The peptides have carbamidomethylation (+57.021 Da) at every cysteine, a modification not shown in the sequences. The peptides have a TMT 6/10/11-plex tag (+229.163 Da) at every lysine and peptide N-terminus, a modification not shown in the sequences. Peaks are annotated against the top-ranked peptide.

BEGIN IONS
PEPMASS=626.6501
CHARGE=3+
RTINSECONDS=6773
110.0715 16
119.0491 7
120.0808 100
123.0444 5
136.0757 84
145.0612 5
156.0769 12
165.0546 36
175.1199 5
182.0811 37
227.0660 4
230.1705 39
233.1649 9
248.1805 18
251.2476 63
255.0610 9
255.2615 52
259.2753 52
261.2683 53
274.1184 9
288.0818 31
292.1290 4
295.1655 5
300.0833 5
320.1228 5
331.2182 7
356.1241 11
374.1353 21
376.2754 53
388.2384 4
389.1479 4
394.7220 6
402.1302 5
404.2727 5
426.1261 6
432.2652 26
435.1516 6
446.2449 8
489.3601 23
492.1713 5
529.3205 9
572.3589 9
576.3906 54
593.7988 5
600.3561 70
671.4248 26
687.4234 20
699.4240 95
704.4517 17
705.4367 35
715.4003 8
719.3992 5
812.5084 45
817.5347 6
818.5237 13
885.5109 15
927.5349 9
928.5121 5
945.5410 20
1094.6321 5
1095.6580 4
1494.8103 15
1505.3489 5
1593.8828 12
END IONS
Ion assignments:
imm. F: 120.0808
imm. Y: 136.0757
y(1): 182.0811
intact tag: 230.1705
y(2): 295.1655
b(1): 331.2182
a(2): 404.2727
b(2): 432.2652
b(3): 529.3205
a(4): 572.3589
b(4): 600.3561
a(5): 671.4248
b(5): 699.4240
b(6): 812.5084
b(7): 927.5349
Shortlist:
* TTPAVLDSDGSYFLY | 99%
Mods: only the fixed ones
Elemental formula: C84[13C]4H129N16[15N]O28
Bond coverage: 9 of 14
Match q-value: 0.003
Neutral mass: 1876.928 Da
Peptide ends: one end was not made by the enzyme

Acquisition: organism=Mus musculus. The sample: material: small intestinal organoids. The peptides result from digestion with trypsin. The instrument used was Orbitrap Exploris 480.